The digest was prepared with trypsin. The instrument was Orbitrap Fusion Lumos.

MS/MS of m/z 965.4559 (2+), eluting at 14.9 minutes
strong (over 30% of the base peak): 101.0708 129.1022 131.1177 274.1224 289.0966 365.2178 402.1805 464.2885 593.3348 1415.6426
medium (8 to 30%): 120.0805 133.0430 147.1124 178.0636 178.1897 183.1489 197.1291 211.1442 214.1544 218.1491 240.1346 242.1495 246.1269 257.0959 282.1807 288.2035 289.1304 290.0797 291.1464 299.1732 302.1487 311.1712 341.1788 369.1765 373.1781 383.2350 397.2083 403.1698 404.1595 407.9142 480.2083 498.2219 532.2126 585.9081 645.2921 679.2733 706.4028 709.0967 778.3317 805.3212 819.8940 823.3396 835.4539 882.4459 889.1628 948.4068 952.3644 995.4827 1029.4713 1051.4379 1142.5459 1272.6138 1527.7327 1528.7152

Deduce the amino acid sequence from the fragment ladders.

Precursor m/z 965.4559, charge 2+, neutral mass 1928.897 Da.

y ladder, read from the C-terminal end, beginning with water plus a proton (19.018):
y1 147.1124: +128.0946 = K
y2 218.1491: +71.0367 = A
y3 365.2178: +147.0687 = F
y4 464.2885: +99.0707 = V
y5 593.3348: +129.0463 = E
y6 706.4028: +113.0680 = L/I
y7 835.4539: +129.0511 = E
y8 995.4827: +160.0288 = C(+57.02)
y9 1142.5459: +147.0632 = F
y? 1415.6426: +273.0967 = a gap (could be C(+57.02) + L/I, or S + W, in either order)
y? 1528.7152: +113.0726 = L/I
Beyond the last y ion, up to the whole peptide (MH+): 401.19 = a stretch that the mass alone does not identify

b series | from N-terminus | start H+ (1.007):
b2 274.1224: +273.1151 = a gap (could be C(+57.02) + L/I, or S + W, in either order)
b3 402.1805: +128.0581 = Q

Combined: [273.1151 Da]QL[273.0967 Da]FC[Carbamidomethyl]ELEVFAK. These steps give only the mass of each gap. Any L could be I.

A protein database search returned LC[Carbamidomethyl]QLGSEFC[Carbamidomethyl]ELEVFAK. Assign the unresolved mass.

273.1151: LC[Carbamidomethyl], 273.115 by calculation
273.0967: GSE, 273.096 by calculation
Peptide mass: 1928.901 Da (calculated).

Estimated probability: 99%
Fragment ions: 101.07 [imm(Q)], 120.08 [imm(F)], 129.10 [y1-H2O], 133.04 [imm(C(cam))], 147.11 [y1], 214.15 [int(QL-CO)], 218.15 [y2], 242.15 [int(QL)], 246.13 [a2], 274.12 [b2], 289.10 [int(C[Carbamidomethyl]Q)], 290.08 [int(C[Carbamidomethyl]E)], 299.17 [int(QLG)], 365.22 [y3], 402.18 [b3], 464.29 [y4], 593.33 [y5], 706.40 [y6], 819.89 [y14-H2O++], 835.45 [y7], 995.48 [y8], 1142.55 [y9], 1415.64 [y12], 1528.72 [y13]